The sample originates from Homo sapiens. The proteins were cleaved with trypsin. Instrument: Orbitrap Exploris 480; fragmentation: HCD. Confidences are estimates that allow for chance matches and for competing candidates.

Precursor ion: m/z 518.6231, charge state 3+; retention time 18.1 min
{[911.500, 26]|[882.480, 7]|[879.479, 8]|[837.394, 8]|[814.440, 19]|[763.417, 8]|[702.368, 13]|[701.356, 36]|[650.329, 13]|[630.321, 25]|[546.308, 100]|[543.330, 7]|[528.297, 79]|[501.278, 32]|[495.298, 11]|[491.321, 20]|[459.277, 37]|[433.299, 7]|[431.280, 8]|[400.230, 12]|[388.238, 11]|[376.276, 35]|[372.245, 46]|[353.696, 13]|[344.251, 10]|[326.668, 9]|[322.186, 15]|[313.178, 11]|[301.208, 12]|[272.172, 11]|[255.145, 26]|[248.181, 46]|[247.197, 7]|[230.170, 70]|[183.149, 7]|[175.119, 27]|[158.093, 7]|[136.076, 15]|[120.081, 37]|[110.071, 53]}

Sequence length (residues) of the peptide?
14 residues in total.

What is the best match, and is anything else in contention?
[TMT6plex]-SAASPPLAETGAPR
Match confidence: 99%
Next best: -

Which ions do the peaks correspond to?
175.12 -> y1 | 272.17 -> y2 | 400.23 -> y4 | 501.28 -> y5 | 630.32 -> y6 | 701.36 -> y7 | 814.44 -> y8 | 911.50 -> y9 | 388.24 -> b2 | 459.28 -> b3 | 546.31 -> b4 | 158.09 -> y1-NH3 | 255.15 -> y2-NH3 | 528.30 -> b4-H2O | 431.28 -> a3 | 230.17 -> whole tag

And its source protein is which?
ProSAAS (PCSK1N, Q9UHG2), residues 44 to 57.

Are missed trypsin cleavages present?
None present.

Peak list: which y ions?
y1, y2, y4, y5, y6, y7, y8 and y9.